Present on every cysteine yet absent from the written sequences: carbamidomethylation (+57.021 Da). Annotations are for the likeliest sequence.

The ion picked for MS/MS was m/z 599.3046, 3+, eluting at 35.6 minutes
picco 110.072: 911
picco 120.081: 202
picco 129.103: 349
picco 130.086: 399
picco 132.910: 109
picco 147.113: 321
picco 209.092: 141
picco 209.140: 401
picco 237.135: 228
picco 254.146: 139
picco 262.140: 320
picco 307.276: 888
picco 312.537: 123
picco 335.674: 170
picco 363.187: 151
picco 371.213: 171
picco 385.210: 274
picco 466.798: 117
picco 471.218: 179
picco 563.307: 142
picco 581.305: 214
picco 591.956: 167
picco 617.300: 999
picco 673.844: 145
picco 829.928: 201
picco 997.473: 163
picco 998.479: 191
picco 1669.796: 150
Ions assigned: 147.113 y1+ | 262.140 y2+ | 363.187 y3+ | 563.307 y5+ | 829.928 y14++ | 237.135 b2+ | 254.146 b4++ | 335.674 b5++ | 385.210 b6++ | 617.300 b10++ | 673.844 b11++ | 129.103 y1-H2O+ | 130.086 y1-NH3+ | 209.140 a2+ | 110.072 immonium H | 120.081 immonium F
Ranking:
#1 HVNRYVTTFDLSTDK: 0.99
Calculated mass: 1794.8901 Da; Share of listed intensity explained: 67%; Cleavages seen: 10 of 14; Observed mass: 1794.892 Da; Stretches of unproven order: N3-R4, T7-D10

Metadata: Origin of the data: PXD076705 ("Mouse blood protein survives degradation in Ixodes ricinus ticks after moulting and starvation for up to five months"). The sample under study is from Ixodes ricinus. Proteolysis was carried out with trypsin. MS2 spectra: HCD, acquired on Q Exactive HF.